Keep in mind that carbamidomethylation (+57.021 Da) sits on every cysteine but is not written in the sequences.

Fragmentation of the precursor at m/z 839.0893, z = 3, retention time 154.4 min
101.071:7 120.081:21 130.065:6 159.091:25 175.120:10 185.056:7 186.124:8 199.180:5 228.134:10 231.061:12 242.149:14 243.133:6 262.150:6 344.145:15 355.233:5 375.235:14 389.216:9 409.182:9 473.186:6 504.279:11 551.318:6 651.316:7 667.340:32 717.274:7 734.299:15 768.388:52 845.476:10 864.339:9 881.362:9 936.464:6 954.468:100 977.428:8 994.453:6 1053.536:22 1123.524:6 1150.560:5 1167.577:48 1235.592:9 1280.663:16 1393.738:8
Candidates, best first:
  DDLENFFIQLLNVWTYELSR: 99%
Mods: none
Chemical formula: C117H171N27O35
Share of listed intensity explained: 89%
Bond coverage: 17 of 19
Protein match: UDP-glucuronosyltransferase (Ugt2b37, Q8VCN3)
Taxon: Mus musculus
Order not fixed by the main ion series: N5-F6
Marked peaks: 954.468: y7; 768.388: y6; 1167.577: y9; 667.340: y5; 159.091: W immonium; 1053.536: y8; 120.081: F immonium; 1280.663: y10; 344.145: b3; 734.299: b6; 375.235: y3; 242.149: IQ internal; 231.061: b2; 504.279: y4; 228.134: LN internal; 175.120: y1; 389.216: FIQ internal; 881.362: b7; 864.339: b7-NH3; 1235.592: b10; 1393.738: y11; 977.428: b8-NH3; 717.274: b6-NH3; 101.071: Q immonium; 994.453: b8; 473.186: b4; 243.133: LE internal; 262.150: y2; 936.464: y7-H2O; 355.233: IQL internal; 1150.560: y9-NH3

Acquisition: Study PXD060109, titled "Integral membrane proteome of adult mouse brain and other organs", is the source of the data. The sample was prepared from Mus musculus. Sample details: genotype: wild type; material: kidney; extract: integral membrane fraction (carbonate-extracted); time: adult. For digestion, trypsin was used.